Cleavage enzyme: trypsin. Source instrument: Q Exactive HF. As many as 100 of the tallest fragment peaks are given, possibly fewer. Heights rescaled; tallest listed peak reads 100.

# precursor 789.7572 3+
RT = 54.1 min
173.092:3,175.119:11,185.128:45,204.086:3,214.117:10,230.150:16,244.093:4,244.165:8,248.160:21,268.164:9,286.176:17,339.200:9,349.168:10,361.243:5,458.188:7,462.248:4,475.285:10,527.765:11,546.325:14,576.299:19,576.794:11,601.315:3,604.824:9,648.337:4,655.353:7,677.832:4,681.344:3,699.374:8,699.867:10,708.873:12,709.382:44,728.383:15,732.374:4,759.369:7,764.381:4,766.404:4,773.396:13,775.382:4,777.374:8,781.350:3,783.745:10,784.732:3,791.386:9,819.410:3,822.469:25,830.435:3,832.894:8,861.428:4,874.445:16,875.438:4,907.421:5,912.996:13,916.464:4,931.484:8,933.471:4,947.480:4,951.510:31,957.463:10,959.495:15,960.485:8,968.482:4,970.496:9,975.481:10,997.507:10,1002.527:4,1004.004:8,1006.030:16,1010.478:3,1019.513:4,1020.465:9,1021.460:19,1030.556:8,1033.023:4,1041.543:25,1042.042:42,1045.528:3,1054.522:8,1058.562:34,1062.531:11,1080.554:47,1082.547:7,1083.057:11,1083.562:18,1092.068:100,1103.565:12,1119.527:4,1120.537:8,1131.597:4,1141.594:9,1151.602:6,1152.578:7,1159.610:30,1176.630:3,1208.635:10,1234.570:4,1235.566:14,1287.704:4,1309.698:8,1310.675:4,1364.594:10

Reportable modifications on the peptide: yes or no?
Negative.

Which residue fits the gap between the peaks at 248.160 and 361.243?
The spacing of 113.083 matches leucine or isoleucine (L/I), whose residue mass is 113.084.

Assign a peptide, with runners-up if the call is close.
AITAADRPYVTKEELYANLTK
Est. probability: 99%
Could also be: -

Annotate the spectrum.
TA internal 173.092, b2 185.128, y2-H2O 230.150, y2 248.160, b3-H2O 268.164, b3 286.176, b4-H2O 339.200, y3 361.243, y4 475.285, y5 546.325, y10^2+ 604.824, y11^2+ 655.353, b7 699.374, b13-H2O^2+ 699.867, b13^2+ 708.873, y6 709.382, y19^3+ 728.383, b14-H2O^2+ 764.381, b14^2+ 773.396, prec-H2O^3+ 783.745, y7 822.469, y15^2+ 912.996, y8 951.510, b9 959.495, y16^2+ 970.496, y17-NH3^2+ 997.507, b18^2+ 1004.004, y17^2+ 1006.030, y18-NH3^2+ 1033.023, y18^2+ 1041.543, y18^2+ 13C 1042.042, b10 1058.562, y9-H2O 1062.531, y9 1080.554, y19-H2O^2+ 1083.057, y19-NH3^2+ 1083.562, y19^2+ 1092.068, b11-H2O 1141.594, b11 1159.610, y10 1208.635, b12 1287.704, y11 1309.698